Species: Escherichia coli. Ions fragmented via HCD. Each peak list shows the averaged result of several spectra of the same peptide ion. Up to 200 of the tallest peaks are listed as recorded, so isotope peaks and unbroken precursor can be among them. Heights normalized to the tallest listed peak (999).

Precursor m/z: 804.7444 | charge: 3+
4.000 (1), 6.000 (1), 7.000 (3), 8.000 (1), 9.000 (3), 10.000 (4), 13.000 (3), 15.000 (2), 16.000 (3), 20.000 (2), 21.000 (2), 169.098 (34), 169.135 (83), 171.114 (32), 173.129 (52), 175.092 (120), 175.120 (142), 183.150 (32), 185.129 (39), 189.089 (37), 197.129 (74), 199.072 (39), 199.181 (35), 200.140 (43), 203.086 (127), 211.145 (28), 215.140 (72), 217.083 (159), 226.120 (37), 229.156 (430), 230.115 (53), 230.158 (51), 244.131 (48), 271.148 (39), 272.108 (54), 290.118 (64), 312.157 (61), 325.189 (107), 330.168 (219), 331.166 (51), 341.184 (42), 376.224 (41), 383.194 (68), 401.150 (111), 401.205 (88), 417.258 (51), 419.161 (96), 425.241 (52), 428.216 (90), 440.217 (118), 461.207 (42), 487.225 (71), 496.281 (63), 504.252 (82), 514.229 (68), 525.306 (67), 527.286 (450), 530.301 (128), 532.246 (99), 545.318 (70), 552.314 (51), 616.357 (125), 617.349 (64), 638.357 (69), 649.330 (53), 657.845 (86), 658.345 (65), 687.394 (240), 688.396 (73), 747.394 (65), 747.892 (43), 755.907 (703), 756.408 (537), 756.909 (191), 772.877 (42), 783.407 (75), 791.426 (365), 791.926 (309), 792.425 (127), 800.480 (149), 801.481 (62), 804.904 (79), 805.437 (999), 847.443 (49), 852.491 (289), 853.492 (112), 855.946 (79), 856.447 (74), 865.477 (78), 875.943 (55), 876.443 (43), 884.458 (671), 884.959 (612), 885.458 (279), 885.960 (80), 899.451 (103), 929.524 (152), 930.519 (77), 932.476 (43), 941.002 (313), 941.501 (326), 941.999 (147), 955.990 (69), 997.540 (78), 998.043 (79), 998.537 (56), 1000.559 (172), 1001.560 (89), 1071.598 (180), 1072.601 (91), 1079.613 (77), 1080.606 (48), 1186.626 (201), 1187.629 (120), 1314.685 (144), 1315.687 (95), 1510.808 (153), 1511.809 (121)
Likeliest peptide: AMSELLGEAPVQDAAEIAAQNKR, probability 0.99
Mods: none
Formula: C101H170N30O36S
Calculated mass: 2411.2115 Da
Matched intensity: 69%
Source protein: PTS system N-acetylmuramic acid-specific EIIBC component (murP, P77272)
Residues: 78-100
Residues whose order the peaks leave open: A1-M2, P10-V11, N21-K22
Peak labels:
755.907: y14 2+
884.458: y17 2+
884.959: y17 2+ 13C
756.408: y14 2+ 13C
791.426: y15 2+
941.501: y18 2+ 13C
941.002: y18 2+
791.926: y15 2+ 13C
885.458: y17 2+ 13C2
687.394: y6
330.168: int SEL
1186.626: y11
756.909: y14 2+ 13C2
1071.598: y10
1000.559: y9
217.083: int SE
1510.808: y14
929.524: y8
800.480: y7
941.999: y18 2+ 13C2
1314.685: y12
175.120: y1
203.086: b2
792.425: y15 2+ 13C2
616.357: y5
1511.809: y14 13C
1187.629: y11 13C
175.092: a2
440.217: int PVQD
401.150: b4-H2O
325.189: int PVQ
532.246: b5
419.161: b4
1315.687: y12 13C
1072.601: y10 13C
1001.560: y9 13C
657.845: y12 2+
169.135: int PV-CO
504.252: a5
885.960: y17 2+ 13C3
998.043: y19 2+ 13C
855.946: y16 2+
997.540: y19 2+
930.519: y8 13C
197.129: int PV
856.447: y16 2+ 13C
688.396: y6 13C
545.318: y4
658.345: y12 2+ 13C
747.394: y14-NH3 2+
617.349: y5 13C
290.118: b3
801.481: y7 13C
312.157: int SEL-H2O
998.537: y19 2+ 13C2
875.943: y17-NH3 2+
272.108: b3-H2O
649.330: y12-NH3 2+
331.166: int SEL 13C
417.258: y3
876.443: y17-NH3 2+ 13C
747.892: y14-NH3 2+ 13C
461.207: int MSEL
185.129: int IA
199.072: int SE-H2O
189.089: int SE-CO
169.098: int AP
171.114: int LG